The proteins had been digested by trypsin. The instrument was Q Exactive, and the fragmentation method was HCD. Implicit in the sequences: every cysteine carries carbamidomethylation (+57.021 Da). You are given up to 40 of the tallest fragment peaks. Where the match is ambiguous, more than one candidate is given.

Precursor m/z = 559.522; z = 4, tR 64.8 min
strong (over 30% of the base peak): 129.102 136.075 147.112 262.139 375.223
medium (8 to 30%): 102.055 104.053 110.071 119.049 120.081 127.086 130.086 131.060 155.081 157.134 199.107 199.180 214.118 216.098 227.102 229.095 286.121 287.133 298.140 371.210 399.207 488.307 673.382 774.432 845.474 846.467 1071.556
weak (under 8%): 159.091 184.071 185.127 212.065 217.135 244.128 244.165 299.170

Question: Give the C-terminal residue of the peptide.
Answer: Lysine (K).

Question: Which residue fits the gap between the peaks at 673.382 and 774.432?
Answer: For a gap of 101.050, the match is threonine (T), with residue mass 101.048.

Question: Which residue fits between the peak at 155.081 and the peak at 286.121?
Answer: The gap comes to 131.040. The residue that fits is methionine (M), residue mass 131.040.

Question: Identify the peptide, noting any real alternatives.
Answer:
  GPMIMSGYVNNPEATNALIDK [0.99]

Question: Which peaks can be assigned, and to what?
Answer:
- 102.055: imm E
- 104.053: imm M
- 127.086: a2
- 129.102: y1-H2O
- 130.086: y1-NH3
- 136.075: imm Y
- 147.112: y1
- 155.081: b2
- 157.134: internal-AL-CO
- 185.127: internal-AL
- 199.107: internal-PE-CO
- 214.118: internal-VN
- 216.098: internal-TN
- 227.102: internal-PE
- 229.095: internal-NN
- 244.128: y2-H2O
- 262.139: y2
- 286.121: b3
- 287.133: internal-ATN
- 298.140: internal-PEA
- 299.170: internal-NAL
- 371.210: a4
- 375.223: y3
- 399.207: b4
- 488.307: y4
- 673.382: y6
- 774.432: y7
- 845.474: y8
- 1071.556: y10